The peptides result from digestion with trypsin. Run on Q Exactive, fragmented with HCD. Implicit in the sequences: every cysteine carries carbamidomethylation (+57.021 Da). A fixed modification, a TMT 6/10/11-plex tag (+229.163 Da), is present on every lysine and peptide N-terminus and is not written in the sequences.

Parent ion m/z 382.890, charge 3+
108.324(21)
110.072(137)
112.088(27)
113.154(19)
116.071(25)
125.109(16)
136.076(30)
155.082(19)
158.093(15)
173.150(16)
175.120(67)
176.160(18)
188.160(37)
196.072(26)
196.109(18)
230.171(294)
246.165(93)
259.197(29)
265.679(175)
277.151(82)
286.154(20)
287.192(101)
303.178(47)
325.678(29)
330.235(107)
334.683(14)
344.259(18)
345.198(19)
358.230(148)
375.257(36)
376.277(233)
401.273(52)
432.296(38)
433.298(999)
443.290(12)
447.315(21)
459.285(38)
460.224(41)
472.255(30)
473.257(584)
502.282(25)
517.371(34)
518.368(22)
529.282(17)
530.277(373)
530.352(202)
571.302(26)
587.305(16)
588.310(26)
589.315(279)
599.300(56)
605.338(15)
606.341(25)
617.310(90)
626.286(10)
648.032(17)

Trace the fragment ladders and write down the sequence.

The precursor at m/z 382.890 with charge 3+ has a neutral mass of 1145.648 Da.

y fragments, read from the C-terminus, starting with one water and one proton (19.018):
y1 376.277: +357.259 = K(+229.16)
y2 433.298: +57.021 = G
y3 530.352: +97.054 = P
What remains between the final y ion and the whole peptide (MH+)? 616.30 = a stretch that the mass alone does not identify

From the N-terminus, the b series, with one proton (1.007) as its origin:
b1 287.192: +286.185 = G with the terminal +229.16
b2 358.230: +71.038 = A
b3 473.257: +115.027 = D
b4 530.277: +57.020 = G
b5 617.310: +87.033 = S
Difference between MH+ less water and the last b ion: 511.33 = a stretch that the mass alone does not identify

The peptide GADGSPGK is the match, with a theoretical mass of 1145.645 Da.

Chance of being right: 0.99
Peak labels:
155.08,internal-PG
230.17,cleaved tag
259.20,a1+
265.68,y3++
287.19,b1+
330.24,a2+
358.23,b2+
376.28,y1+
433.30,y2+
473.26,b3+
502.28,a4+
530.28,b4+
530.35,y3+
589.32,a5+
599.30,b5-H2O+
617.31,b5+